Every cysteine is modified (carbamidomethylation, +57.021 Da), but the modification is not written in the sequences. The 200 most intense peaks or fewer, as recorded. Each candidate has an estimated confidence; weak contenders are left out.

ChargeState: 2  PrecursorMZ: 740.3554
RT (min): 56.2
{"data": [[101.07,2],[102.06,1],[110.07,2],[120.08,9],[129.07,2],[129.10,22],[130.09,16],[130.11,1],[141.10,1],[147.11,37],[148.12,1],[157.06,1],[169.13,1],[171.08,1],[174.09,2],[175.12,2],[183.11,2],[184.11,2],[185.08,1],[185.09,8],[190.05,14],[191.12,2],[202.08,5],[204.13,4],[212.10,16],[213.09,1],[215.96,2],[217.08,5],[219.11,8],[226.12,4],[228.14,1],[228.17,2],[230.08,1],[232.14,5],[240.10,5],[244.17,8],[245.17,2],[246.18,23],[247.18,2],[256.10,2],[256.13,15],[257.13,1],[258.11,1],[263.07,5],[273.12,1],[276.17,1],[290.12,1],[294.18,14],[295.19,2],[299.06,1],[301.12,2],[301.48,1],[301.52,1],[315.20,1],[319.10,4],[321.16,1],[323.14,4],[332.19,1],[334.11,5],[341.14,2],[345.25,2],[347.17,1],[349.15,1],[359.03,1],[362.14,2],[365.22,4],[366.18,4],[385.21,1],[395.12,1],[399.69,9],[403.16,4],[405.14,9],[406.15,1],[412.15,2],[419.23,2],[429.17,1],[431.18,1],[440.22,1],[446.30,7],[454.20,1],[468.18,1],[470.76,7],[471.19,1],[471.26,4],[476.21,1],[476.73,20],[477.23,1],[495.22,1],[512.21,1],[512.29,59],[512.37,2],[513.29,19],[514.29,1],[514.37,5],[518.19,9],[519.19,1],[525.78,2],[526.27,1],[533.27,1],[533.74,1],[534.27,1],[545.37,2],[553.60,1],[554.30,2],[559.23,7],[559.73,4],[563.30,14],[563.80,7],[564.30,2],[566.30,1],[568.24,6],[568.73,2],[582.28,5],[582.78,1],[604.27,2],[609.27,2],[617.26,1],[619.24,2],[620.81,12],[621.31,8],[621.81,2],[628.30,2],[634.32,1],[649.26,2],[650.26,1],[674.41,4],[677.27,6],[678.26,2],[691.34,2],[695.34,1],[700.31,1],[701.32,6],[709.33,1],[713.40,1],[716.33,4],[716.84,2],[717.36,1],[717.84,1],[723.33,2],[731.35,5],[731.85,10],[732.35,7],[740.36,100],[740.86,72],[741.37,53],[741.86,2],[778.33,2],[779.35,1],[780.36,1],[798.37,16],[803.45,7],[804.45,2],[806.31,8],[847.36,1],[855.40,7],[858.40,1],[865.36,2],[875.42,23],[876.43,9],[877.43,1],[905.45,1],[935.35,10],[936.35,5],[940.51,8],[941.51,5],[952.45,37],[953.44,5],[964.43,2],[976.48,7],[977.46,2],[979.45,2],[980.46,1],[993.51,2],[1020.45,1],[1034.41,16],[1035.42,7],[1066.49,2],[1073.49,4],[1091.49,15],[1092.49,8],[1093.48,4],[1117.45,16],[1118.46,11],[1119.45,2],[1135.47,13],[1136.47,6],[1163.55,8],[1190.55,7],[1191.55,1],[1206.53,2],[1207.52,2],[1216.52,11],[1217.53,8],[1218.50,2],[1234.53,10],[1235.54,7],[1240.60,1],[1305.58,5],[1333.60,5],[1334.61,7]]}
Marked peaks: y1 +K 147.11, y2 +V 246.18, y3 +V 345.25, y4 +T 446.30, y5 +V 545.37, y6 +E 674.41, y7 +E 803.45, y8 +H 940.51, y8(2+) 470.76, y10(2+) +GQ 563.30, y11 +D 1240.60, y11(2+) 620.81, b2 +[Gln->pyro-Glu]-QQ 240.10, b4 +DG 412.15, b6 +QH 677.27, b7 +E 806.31, b8 +E 935.35, b8(2+) 468.18, b9 +V 1034.41, b10 +T 1135.47, b10(2+) 568.24, b11 +V 1234.53, b12 +V 1333.60, y1-H2O 129.10, y1-NH3 130.09, y2-H2O 228.17, y9-H2O(2+) 525.78, y9-NH3(2+) 526.27, b4-NH3 395.12, b10-H2O 1117.45, b10-H2O(2+) 559.23, b11-H2O 1216.52, a2 212.10, p-H2O(2+) 731.35, p-NH3(2+) 731.85, p(2+) 740.36, internal QDG 301.12, internal QDGQ 429.17, internal HEEV 495.22, imm Q 101.07, imm E 102.06, imm H 110.07, y1-H2O M+1 130.11, y1 M+1 148.12, y2 M+1 247.18, y8(2+) M+1 471.26, b10-H2O(2+) M+1 559.73, y10(2+) M+1 563.80, b10(2+) M+1 568.73, y11(2+) M+1 621.31, y11(2+) M+2 621.81, b6 M+1 678.26, p-NH3(2+) M+1 732.35, p(2+) M+1 740.86, p(2+) M+2 741.37, p(2+) M+3 741.86, y7 M+1 804.45, b8 M+1 936.35, b9 M+1 1035.42, b10-H2O M+1 1118.46, b10-H2O M+2 1119.45, b10 M+1 1136.47, b11-H2O M+1 1217.53, b11 M+1 1235.54, b12 M+1 1334.61
Candidates, best first:
* [Gln->pyro-Glu]-QQDGQHEEVTVVK (near certain, 99%)
Modified residues: cyclisation to pyroglutamate on the N-terminus | Elemental formula: C62H98N18O24 | Monoisotopic mass: 1478.7001 Da | Precursor error: -2.6 ppm | Explained intensity: 54% | Source protein: Pinin (PNN, E1C2F2) | Protein positions: 380-392 | Order taken from the database: Q1-Q2

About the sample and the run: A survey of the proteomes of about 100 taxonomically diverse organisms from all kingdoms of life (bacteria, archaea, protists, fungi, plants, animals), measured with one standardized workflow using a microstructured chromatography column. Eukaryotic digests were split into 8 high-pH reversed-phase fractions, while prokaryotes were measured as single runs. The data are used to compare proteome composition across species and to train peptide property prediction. Sample conditions: organism: Gallus gallus; fraction: high-pH fraction 7. The proteins were cleaved with trypsin. Peptides were fragmented with HCD and the spectra were recorded on Q Exactive.